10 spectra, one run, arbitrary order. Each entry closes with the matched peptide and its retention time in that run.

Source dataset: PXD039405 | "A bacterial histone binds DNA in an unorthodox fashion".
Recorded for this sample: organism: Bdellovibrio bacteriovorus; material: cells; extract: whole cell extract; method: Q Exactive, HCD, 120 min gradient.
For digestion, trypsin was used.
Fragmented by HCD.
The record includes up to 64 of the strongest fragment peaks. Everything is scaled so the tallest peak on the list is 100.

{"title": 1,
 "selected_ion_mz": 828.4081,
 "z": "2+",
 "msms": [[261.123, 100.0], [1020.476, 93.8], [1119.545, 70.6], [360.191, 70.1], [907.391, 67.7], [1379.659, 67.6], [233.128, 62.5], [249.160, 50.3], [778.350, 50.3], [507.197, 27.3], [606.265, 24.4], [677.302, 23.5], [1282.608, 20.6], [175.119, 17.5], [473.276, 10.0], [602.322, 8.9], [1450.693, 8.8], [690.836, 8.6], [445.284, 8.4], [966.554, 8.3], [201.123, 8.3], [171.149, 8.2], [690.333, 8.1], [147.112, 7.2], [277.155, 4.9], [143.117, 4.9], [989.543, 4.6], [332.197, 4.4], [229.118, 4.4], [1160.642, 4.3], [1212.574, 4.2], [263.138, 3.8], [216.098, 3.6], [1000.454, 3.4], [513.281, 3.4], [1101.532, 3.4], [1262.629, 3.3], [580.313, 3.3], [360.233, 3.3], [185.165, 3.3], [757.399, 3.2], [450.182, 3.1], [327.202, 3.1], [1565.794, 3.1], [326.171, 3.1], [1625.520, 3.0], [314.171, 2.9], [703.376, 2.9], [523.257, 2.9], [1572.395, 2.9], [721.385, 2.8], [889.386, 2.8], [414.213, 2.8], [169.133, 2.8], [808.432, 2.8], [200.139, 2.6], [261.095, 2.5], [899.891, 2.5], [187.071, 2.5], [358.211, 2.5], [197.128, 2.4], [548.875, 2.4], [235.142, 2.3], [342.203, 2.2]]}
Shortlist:
1) YIPYVIETAVGC[Carbamidomethyl]DR 99%
Marked peaks: 175.119 [y1]; 233.128 [PY-CO internal]; 235.142 [YV-CO internal]; 249.160 [a2]; 261.123 [PY internal]; 263.138 [YV internal]; 277.155 [b2]; 342.203 [VIE internal]; 360.191 [PYV internal]; 473.276 [IPYV internal]; 507.197 [y4]; 602.322 [PYVIE internal]; 606.265 [y5]; 677.302 [y6]; 690.333 [y12^2]; 690.836 [y12^2 iso1]; 778.350 [y7]; 889.386 [y8-H2O]; 907.391 [y8]; 1020.476 [y9]; 1101.532 [y10-H2O]; 1119.545 [y10]; 1282.608 [y11]; 1379.659 [y12]
tR = 120.2 min

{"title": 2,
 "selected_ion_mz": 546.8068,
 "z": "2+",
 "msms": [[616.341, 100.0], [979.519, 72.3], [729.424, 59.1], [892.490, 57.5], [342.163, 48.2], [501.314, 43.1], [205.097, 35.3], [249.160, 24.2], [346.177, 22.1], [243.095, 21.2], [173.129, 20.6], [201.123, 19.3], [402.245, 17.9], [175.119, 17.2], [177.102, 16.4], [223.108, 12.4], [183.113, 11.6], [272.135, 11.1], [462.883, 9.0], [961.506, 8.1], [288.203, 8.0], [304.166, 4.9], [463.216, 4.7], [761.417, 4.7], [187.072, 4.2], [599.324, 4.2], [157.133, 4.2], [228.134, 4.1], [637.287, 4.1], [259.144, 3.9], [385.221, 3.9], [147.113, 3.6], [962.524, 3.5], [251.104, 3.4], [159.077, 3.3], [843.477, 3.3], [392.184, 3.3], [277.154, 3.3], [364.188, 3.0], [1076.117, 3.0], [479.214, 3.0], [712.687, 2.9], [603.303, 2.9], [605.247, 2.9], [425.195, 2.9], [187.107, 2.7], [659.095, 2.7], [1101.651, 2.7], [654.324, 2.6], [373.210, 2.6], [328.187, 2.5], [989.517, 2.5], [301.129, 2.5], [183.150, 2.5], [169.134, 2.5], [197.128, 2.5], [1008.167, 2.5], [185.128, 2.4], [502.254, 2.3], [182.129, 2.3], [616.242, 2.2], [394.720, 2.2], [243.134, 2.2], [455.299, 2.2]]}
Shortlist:
1) ISYIDVLNR 99%
Marked peaks: 173.129 [a2]; 175.119 [y1]; 183.113 [b2-H2O]; 201.123 [b2]; 223.108 [SY-CO internal]; 228.134 [LN internal]; 249.160 [YI-CO internal]; 251.104 [SY internal]; 272.135 [y2-NH3]; 277.154 [YI internal]; 328.187 [IDV internal]; 346.177 [b3-H2O]; 364.188 [b3]; 385.221 [y3-NH3]; 392.184 [YID internal]; 402.245 [y3]; 479.214 [SYID internal]; 501.314 [y4]; 616.341 [y5]; 729.424 [y6]; 892.490 [y7]; 961.506 [y8-H2O]; 979.519 [y8]
tR = 107.8 min

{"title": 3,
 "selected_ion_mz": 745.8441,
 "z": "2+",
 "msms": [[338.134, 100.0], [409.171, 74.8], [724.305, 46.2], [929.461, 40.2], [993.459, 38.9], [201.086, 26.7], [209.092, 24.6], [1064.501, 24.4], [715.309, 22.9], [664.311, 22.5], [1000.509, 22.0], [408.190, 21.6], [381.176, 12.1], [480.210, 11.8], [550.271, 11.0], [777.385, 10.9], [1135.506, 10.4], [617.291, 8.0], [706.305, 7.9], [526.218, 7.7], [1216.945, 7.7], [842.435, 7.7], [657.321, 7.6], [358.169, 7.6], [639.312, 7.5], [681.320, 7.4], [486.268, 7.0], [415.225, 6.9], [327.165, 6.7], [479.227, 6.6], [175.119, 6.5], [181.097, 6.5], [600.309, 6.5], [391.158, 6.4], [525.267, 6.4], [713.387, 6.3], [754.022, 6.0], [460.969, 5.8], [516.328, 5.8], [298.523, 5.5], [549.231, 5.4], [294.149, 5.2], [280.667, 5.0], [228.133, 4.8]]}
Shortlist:
1) EPEAASELNAANM[Oxidation]K 99%
Marked peaks: 201.086 [EA internal]; 209.092 [b2-H2O]; 228.133 [LN internal]; 294.149 [y2]; 338.134 [b3-H2O]; 391.158 [y3-NH3]; 408.190 [y3]; 409.171 [b4-H2O]; 479.227 [y4]; 480.210 [b5-H2O]; 486.268 [y5-CH4SO]; 550.271 [y5]; 600.309 [y6-CH4SO]; 664.311 [y6]; 681.320 [y13^2]; 777.385 [y7]; 842.435 [y8-CH4SO]; 929.461 [y9-CH4SO]; 993.459 [y9]; 1000.509 [y10-CH4SO]; 1064.501 [y10]
tR = 57.1 min

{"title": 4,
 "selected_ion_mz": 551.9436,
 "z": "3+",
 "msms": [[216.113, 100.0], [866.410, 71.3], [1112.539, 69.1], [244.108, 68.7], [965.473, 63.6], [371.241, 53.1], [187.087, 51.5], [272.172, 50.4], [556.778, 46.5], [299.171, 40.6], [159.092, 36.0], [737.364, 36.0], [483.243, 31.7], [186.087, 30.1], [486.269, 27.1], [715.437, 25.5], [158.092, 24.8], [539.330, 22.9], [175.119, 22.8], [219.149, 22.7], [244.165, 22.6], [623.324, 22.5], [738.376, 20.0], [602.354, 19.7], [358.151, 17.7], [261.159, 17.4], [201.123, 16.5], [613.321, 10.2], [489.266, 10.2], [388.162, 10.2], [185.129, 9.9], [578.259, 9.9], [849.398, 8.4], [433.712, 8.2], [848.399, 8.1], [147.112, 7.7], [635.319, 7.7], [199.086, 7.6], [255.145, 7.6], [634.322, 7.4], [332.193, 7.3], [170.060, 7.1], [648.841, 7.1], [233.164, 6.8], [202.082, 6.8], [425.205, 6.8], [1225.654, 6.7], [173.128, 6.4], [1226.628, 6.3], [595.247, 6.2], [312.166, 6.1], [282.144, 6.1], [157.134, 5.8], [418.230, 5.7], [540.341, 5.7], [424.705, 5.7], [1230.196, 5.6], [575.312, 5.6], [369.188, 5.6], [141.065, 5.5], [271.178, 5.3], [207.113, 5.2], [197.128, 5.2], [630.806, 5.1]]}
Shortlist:
1) GWNALFVENHDVPR 99%
Marked peaks: 157.134 [AL-CO internal]; 158.092 [y1-NH3]; 159.092 [Imm-W]; 175.119 [y1]; 185.129 [AL internal]; 186.087 [NA internal]; 197.128 [VP internal]; 216.113 [a2]; 233.164 [LF-CO internal]; 244.108 [b2]; 255.145 [y2-NH3]; 261.159 [LF internal]; 272.172 [y2]; 299.171 [NAL internal]; 312.166 [y5^2]; 358.151 [b3]; 369.188 [y6^2]; 371.241 [y3]; 424.705 [y7-H2O^2]; 433.712 [y7^2]; 483.243 [y8^2]; 486.269 [y4]; 556.778 [y9^2]; 613.321 [y10^2]; 623.324 [y5]; 648.841 [y11^2]; 737.364 [y6]; 848.399 [y7-H2O]; 849.398 [y7-NH3]; 866.410 [y7]; 965.473 [y8]; 1112.539 [y9]
Probably mixed in: NSWLLAAAEK (2+), giving 147.112 [y1]; 202.082 [b2]; 388.162 [b3]; 418.230 [y4]; 489.266 [y5]; 602.354 [y6]; 715.437 [y7]
tR = 100.0 min

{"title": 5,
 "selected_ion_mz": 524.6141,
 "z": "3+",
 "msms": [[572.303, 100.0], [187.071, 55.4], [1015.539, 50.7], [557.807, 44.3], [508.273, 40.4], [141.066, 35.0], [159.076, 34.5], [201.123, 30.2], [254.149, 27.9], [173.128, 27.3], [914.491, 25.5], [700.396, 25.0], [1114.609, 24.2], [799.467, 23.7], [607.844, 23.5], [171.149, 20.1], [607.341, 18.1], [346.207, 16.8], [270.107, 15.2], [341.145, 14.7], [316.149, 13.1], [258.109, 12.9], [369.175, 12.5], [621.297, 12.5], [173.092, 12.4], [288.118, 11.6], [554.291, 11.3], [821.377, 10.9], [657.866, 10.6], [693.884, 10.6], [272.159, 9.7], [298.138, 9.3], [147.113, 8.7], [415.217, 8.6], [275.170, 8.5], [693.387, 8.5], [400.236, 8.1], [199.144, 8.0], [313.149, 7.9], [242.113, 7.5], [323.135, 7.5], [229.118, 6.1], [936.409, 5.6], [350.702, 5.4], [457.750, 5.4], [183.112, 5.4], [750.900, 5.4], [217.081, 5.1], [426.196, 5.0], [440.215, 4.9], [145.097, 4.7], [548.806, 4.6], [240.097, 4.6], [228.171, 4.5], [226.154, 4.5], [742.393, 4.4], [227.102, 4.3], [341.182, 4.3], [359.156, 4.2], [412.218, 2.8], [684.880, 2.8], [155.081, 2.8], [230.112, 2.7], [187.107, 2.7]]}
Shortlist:
1) ADATVVTDVKPEAGAK 99%
Marked peaks: 145.097 [AT-CO internal]; 147.113 [y1]; 155.081 [AT-H2O internal]; 159.076 [a2]; 171.149 [VV-CO internal]; 173.092 [AT internal]; 187.071 [b2]; 199.144 [VV internal]; 201.123 [y2-NH3]; 217.081 [TD internal]; 226.154 [KP internal]; 227.102 [PE internal]; 228.171 [VK internal]; 230.112 [a3]; 240.097 [b3-H2O]; 254.149 [ATV-H2O internal]; 258.109 [b3]; 270.107 [DAT-H2O internal]; 272.159 [ATV internal]; 275.170 [y3]; 288.118 [DAT internal]; 298.138 [PEA internal]; 316.149 [VTD internal]; 341.145 [b4-H2O]; 346.207 [y4]; 350.702 [y7^2]; 359.156 [b4]; 400.236 [y8^2]; 415.217 [VVTD internal]; 426.196 [PEAGA internal]; 440.215 [b5-H2O]; 457.750 [y9^2]; 508.273 [y10^2]; 548.806 [y11-H2O^2]; 554.291 [y6-H2O]; 557.807 [y11^2]; 572.303 [y6]; 607.341 [y12^2]; 607.844 [y12^2 iso1]; 657.866 [y13^2]; 693.387 [y14^2]; 693.884 [y14^2 iso1]; 700.396 [y7]; 750.900 [y15^2]; 799.467 [y8]; 914.491 [y9]; 1015.539 [y10]; 1114.609 [y11]
tR = 55.8 min

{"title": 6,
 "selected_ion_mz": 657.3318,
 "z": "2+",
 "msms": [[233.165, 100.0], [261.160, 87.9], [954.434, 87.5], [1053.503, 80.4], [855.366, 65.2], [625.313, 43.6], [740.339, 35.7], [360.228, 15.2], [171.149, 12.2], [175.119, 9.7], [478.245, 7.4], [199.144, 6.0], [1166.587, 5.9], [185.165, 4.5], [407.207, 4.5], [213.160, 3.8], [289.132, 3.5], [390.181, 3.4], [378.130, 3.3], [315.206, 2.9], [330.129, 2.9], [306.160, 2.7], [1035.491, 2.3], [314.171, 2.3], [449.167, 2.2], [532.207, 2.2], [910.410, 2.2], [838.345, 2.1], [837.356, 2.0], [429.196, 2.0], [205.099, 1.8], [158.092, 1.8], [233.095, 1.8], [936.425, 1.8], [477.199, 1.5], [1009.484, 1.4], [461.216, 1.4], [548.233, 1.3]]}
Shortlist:
1) FLVVDDFATMR 99%
Marked peaks: 158.092 [y1-NH3]; 171.149 [VV-CO internal]; 175.119 [y1]; 185.165 [LV-CO internal]; 199.144 [VV internal]; 205.099 [TM-CO internal]; 213.160 [LV internal]; 233.095 [TM internal]; 233.165 [a2]; 261.160 [b2]; 289.132 [y2-NH3]; 306.160 [y2]; 314.171 [VVD internal]; 330.129 [VDD internal]; 360.228 [b3]; 378.130 [DDF internal]; 390.181 [y3-NH3]; 407.207 [y3]; 429.196 [VVDD internal]; 449.167 [DDFA internal]; 461.216 [y4-NH3]; 477.199 [VDDF internal]; 478.245 [y4]; 625.313 [y5]; 740.339 [y6]; 837.356 [y7-H2O]; 838.345 [y7-NH3]; 855.366 [y7]; 936.425 [y8-H2O]; 954.434 [y8]; 1035.491 [y9-H2O]; 1053.503 [y9]; 1166.587 [y10]
tR = 125.4 min

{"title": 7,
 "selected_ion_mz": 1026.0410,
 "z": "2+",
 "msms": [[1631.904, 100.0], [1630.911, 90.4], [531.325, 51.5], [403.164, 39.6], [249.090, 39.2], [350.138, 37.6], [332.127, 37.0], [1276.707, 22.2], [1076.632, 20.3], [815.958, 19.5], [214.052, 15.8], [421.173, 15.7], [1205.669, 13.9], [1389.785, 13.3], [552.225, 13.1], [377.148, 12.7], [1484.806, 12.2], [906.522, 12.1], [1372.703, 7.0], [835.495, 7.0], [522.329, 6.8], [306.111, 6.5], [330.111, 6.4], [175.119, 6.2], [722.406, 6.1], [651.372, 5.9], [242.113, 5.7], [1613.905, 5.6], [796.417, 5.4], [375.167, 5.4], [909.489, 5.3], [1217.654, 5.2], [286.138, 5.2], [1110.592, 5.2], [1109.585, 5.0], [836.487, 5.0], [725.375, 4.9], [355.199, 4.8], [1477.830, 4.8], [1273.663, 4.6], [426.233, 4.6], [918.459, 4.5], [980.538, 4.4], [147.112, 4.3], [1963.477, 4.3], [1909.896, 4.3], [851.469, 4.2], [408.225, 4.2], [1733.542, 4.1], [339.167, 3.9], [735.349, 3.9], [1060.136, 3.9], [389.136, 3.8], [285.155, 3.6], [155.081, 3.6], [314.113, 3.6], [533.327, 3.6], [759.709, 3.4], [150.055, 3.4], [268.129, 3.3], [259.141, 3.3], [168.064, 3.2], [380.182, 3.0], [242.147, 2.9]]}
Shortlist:
1) TM[Oxidation]TAPGSLAEGLALAEYVLK 99%
Marked peaks: 147.112 [y1]; 155.081 [PG internal]; 242.113 [PGS internal]; 242.147 [GLA internal]; 249.090 [b2]; 286.138 [b3-CH4SO]; 332.127 [b3-H2O]; 350.138 [b3]; 355.199 [PGSL internal]; 403.164 [b4-H2O]; 421.173 [b4]; 426.233 [PGSLA internal]; 522.329 [y4]; 651.372 [y5]; 722.406 [y6]; 815.958 [y16^2]; 835.495 [y7]; 851.469 [y17^2]; 906.522 [y8]; 1076.632 [y10]; 1205.669 [y11]; 1276.707 [y12]; 1389.785 [y13]; 1613.905 [y16-NH3]; 1630.911 [y16]; 1631.904 [y16 iso1]
tR = 138.4 min

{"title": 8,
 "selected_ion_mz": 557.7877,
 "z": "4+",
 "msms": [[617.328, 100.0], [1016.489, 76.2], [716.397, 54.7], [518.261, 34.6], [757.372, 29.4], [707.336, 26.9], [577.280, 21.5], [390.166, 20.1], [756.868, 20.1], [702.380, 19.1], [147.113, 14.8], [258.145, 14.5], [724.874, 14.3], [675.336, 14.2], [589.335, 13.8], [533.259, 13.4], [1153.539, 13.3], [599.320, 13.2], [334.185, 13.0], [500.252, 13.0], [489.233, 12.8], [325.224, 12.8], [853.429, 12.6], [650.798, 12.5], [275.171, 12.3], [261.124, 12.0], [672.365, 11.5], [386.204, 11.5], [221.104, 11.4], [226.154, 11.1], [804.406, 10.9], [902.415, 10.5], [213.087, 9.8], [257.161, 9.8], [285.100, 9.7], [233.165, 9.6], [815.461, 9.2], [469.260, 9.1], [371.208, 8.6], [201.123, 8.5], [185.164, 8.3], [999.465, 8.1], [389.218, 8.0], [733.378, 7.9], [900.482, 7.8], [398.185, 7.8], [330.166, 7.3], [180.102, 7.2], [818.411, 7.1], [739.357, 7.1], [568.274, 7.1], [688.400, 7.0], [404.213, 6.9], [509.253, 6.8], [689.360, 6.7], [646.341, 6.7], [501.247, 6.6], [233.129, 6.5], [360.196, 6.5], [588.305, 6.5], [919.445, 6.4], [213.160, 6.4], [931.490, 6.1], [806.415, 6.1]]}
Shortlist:
1) KPYEVVVLM[Oxidation]HPDASLEEQK 99%
Marked peaks: 147.113 [y1]; 185.164 [VL-CO internal]; 201.123 [SL internal]; 213.087 [PD internal]; 213.160 [VL internal]; 226.154 [b2]; 233.129 [PY-CO internal]; 257.161 [y2-H2O]; 258.145 [y2-NH3]; 261.124 [PY internal]; 275.171 [y2]; 285.100 [M[Oxidation]H internal]; 330.166 [SLE internal]; 360.196 [VLM[Oxidation] internal]; 371.208 [b3-H2O]; 386.204 [y3-H2O]; 389.218 [b3]; 390.166 [PYE internal]; 398.185 [LM[Oxidation]H internal]; 404.213 [y3]; 489.233 [PYEV internal]; 500.252 [b4-H2O]; 518.261 [b4]; 533.259 [y4]; 568.274 [y10-H2O^2]; 577.280 [y10^2]; 588.305 [PYEVV internal]; 589.335 [a5]; 599.320 [b5-H2O]; 617.328 [b5]; 646.341 [y5]; 650.798 [y11^2]; 675.336 [y12-CH4SO^2]; 688.400 [a6]; 707.336 [y12^2]; 716.397 [b6]; 724.874 [y13-CH4SO^2]; 733.378 [y6]; 756.868 [y13^2]; 757.372 [y13^2 iso1]; 804.406 [y7]; 806.415 [y14^2]; 815.461 [b7]; 902.415 [y8-NH3]; 919.445 [y8]; 999.465 [y9-NH3]; 1016.489 [y9]; 1153.539 [y10]
tR = 77.6 min

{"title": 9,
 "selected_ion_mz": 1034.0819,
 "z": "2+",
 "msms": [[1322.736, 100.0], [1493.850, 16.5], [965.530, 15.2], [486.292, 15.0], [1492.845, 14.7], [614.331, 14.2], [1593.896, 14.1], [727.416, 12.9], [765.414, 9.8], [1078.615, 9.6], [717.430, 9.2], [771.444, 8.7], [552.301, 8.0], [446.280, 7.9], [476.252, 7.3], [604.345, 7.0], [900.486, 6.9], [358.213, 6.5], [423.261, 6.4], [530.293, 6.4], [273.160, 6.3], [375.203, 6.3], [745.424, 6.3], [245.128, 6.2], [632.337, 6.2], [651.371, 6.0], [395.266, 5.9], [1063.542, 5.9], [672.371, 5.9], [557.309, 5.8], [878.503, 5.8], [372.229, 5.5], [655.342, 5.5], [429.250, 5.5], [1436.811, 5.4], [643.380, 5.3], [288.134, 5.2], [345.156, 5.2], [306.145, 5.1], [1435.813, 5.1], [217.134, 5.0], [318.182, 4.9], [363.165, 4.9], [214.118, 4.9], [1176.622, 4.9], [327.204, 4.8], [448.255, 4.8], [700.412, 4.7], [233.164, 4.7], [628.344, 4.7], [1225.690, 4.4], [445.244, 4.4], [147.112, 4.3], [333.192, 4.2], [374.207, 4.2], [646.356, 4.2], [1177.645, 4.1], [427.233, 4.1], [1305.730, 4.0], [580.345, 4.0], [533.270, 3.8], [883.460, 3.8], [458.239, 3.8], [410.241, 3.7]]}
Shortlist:
1) LGVGFTGLPFLSLNVEYLK 99%
Marked peaks: 147.112 [y1]; 214.118 [NV internal]; 217.134 [PF-CO internal]; 245.128 [PF internal]; 288.134 [GFT-H2O internal]; 306.145 [GFT internal]; 327.204 [b4]; 358.213 [LPF internal]; 363.165 [GFTG internal]; 423.261 [y3]; 445.244 [PFLS internal]; 552.301 [y4]; 557.309 [b6-H2O]; 604.345 [y10-H2O^2]; 614.331 [b7-H2O]; 632.337 [b7]; 651.371 [y5]; 672.371 [PFLSLN internal]; 717.430 [a8]; 727.416 [b8-H2O]; 745.424 [b8]; 765.414 [y6]; 878.503 [y7]; 965.530 [y8]; 1078.615 [y9]; 1225.690 [y10]; 1305.730 [y11-NH3]; 1322.736 [y11]; 1435.813 [y12]; 1436.811 [y12 iso1]; 1492.845 [y13]; 1493.850 [y13 iso1]; 1593.896 [y14]
tR = 141.8 min

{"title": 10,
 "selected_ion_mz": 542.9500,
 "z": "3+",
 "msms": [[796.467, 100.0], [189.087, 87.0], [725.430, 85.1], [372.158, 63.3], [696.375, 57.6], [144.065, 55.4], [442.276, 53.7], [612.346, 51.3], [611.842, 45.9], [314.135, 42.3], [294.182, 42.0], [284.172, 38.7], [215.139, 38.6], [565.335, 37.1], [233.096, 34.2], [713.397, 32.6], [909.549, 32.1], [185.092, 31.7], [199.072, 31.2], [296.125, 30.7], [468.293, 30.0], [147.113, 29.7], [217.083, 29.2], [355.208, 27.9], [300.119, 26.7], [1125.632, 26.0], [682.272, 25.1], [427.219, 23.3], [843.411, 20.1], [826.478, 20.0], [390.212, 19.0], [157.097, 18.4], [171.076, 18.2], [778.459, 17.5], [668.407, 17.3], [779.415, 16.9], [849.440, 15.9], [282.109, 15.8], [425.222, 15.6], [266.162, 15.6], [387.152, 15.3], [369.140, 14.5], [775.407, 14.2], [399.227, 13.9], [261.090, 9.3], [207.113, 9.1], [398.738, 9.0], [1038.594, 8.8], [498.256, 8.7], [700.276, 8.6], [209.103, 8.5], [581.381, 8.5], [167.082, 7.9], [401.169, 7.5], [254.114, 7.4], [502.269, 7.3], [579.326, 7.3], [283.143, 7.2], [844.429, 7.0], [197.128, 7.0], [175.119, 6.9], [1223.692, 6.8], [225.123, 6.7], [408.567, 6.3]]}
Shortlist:
1) DTTSPSEIAGSILAHK 99%
Marked peaks: 147.113 [y1]; 157.097 [SP-CO internal]; 167.082 [SP-H2O internal]; 185.092 [SP internal]; 189.087 [a2]; 199.072 [b2-H2O]; 209.103 [AH internal]; 217.083 [b2]; 266.162 [y2-H2O]; 284.172 [y2]; 296.125 [PSE-H2O internal]; 300.119 [b3-H2O]; 314.135 [PSE internal]; 355.208 [y3]; 387.152 [b4-H2O]; 398.738 [y8^2]; 401.169 [SPSE internal]; 427.219 [PSEI internal]; 468.293 [y4]; 498.256 [PSEIA internal]; 581.381 [y5]; 611.842 [y12^2]; 612.346 [y12^2 iso1]; 668.407 [y6]; 700.276 [b7-H2O]; 725.430 [y7]; 778.459 [y8-H2O]; 796.467 [y8]; 909.549 [y9]; 1038.594 [y10]; 1125.632 [y11]
tR = 105.4 min